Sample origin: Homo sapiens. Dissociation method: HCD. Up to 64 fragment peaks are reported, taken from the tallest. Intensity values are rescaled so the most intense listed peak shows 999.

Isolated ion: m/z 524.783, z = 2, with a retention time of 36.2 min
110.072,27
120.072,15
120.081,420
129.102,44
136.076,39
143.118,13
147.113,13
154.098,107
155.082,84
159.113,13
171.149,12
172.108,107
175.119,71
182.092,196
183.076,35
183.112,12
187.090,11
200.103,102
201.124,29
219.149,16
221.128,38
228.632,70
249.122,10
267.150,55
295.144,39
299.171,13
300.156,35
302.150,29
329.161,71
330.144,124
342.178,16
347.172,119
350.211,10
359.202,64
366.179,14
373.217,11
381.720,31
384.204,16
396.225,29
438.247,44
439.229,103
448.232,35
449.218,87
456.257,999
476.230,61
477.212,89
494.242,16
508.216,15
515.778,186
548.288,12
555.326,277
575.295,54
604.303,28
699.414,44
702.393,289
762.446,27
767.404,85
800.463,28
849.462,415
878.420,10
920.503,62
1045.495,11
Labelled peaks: 120.08 imm. F, 172.11 a(2), 175.12 y(1), 182.09 b(2)-H2O, 183.08 b(2)-NH3, 200.10 b(2), 228.63 y(4)^2, 267.15 int. FF-CO, 295.14 int. FF, 329.16 b(3)-H2O, 330.14 b(3)-NH3, 342.18 y(3)-NH3, 347.17 b(3), 359.20 y(3), 366.18 int. AFF, 438.25 y(4)-H2O, 439.23 y(4)-NH3, 456.26 y(4), 476.23 b(4)-H2O, 477.21 b(4)-NH3, 494.24 b(4), 515.78 prec-H2O^2, 555.33 y(5), 575.30 b(5)-H2O, 702.39 y(6), 849.46 y(7), 920.50 y(8)
First choice: QAFFVPPSR (99%)
Share of listed intensity explained: 80%; Cleavages seen: 7 of 8